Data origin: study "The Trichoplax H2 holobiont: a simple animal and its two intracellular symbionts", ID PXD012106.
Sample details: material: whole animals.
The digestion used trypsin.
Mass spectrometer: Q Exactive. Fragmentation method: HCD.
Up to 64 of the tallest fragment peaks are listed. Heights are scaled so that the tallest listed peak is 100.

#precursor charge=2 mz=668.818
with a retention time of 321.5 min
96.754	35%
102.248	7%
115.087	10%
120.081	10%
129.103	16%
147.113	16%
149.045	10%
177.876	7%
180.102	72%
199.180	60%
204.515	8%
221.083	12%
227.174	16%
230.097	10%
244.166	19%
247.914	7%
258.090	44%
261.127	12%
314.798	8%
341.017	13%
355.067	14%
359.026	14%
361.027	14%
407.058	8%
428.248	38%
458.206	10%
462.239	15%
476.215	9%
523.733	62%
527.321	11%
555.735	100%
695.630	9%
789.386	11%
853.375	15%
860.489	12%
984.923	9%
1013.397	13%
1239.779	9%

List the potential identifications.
{"ILPC[Carbamidomethyl]FDEPAM[Oxidation]K": 0.99}

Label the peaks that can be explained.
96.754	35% unknown
102.248	7% unknown
115.087	10% unknown
120.081	10% immonium F
129.103	16% y1-18
147.113	16% y1
149.045	10% unknown
177.876	7% unknown
180.102	72% unknown
199.180	60% a2
204.515	8% unknown
221.083	12% unknown
227.174	16% b2
230.097	10% unknown
244.166	19% unknown
247.914	7% unknown
258.090	44% unknown
261.127	12% unknown
314.798	8% unknown
341.017	13% unknown
355.067	14% unknown
359.026	14% unknown
361.027	14% unknown
407.058	8% unknown
428.248	38% unknown
458.206	10% unknown
462.239	15% y4
476.215	9% unknown
523.733	62% y9-64^2
527.321	11% unknown
555.735	100% y9^2
695.630	9% unknown
789.386	11% unknown
853.375	15% y7
860.489	12% unknown
984.923	9% unknown
1013.397	13% y8
1239.779	9% unknown
Probably co-isolated: IM[Oxidation]NTFSVVPSPK, charge 2, m/z 668.35; its peaks: y2 244.166, b2 261.127, y4 428.248, b4 476.215, y5 527.321, y8 860.489